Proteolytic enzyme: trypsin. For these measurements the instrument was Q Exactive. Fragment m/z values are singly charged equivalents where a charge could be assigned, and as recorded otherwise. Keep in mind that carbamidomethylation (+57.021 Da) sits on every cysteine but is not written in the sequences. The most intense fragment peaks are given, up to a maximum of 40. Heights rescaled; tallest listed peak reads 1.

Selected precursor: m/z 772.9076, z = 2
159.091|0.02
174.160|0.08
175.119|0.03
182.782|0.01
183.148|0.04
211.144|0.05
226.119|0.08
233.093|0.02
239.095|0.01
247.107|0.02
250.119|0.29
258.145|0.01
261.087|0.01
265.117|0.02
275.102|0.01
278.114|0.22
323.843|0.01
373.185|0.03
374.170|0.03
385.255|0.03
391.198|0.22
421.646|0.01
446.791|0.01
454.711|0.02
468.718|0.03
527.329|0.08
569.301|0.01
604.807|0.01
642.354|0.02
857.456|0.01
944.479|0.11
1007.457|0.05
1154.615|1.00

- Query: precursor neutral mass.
  By the relation M = (m/z − 1.00728) × 2, M is 1543.801 Da.

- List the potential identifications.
  NYLPLSNTDAAPIR
Est. probability: 99%
Alternative assignments: none in contention

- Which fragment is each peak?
  175.119 y1 | 385.255 y3 | 527.329 y5 | 642.354 y6 | 857.456 y8 | 944.479 y9 | 1154.615 y11 | 278.114 b2 | 391.198 b3 | 569.301 y11-NH3²⁺ | 261.087 b2-NH3 | 373.185 b3-H2O | 374.170 b3-NH3 | 250.119 a2 | 183.148 internal LP-CO | 211.144 internal LP